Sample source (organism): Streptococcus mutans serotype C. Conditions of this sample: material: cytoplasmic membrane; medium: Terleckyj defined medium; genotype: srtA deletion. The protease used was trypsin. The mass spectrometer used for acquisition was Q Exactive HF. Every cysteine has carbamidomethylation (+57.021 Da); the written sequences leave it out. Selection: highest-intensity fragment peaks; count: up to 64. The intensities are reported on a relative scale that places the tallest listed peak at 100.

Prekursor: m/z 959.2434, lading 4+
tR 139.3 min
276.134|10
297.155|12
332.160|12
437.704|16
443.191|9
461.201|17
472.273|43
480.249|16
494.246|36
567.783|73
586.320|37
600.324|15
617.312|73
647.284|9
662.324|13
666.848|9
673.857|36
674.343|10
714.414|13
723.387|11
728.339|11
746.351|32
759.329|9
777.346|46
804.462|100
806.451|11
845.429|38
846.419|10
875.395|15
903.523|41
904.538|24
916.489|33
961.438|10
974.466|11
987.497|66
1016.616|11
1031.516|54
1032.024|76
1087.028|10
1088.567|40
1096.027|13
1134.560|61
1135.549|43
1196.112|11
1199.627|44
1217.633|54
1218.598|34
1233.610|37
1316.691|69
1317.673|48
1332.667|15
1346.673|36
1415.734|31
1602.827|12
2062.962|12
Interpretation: IVPAQVHEDPLFVVVEPFSEWVVETAAMKNPDLK, 90%
Modifications: none
Theoretical neutral mass: 3832.9750 Da
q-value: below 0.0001
Observed mass: 3832.944 Da
Identified fragments:
internal-PAQ	297.155
internal-PFS	332.160
internal-EPFS	461.201
y4	472.273
y5	586.320
b11 2+	600.324
internal-PFSEW	647.284
internal-PAQVHE	662.324
b12 2+	673.857
y6	714.414
b13 2+	723.387
internal-PFSEWV	746.351
y8	916.489
y17-NH3 2+	974.466
y26 3+	987.497
y18 2+	1031.516
y18 2+ M+1	1032.024
y19-H2O 2+	1087.028
y10	1088.567
y19 2+	1096.027
b11	1199.627
y11	1217.633
y12	1316.691
y13	1415.734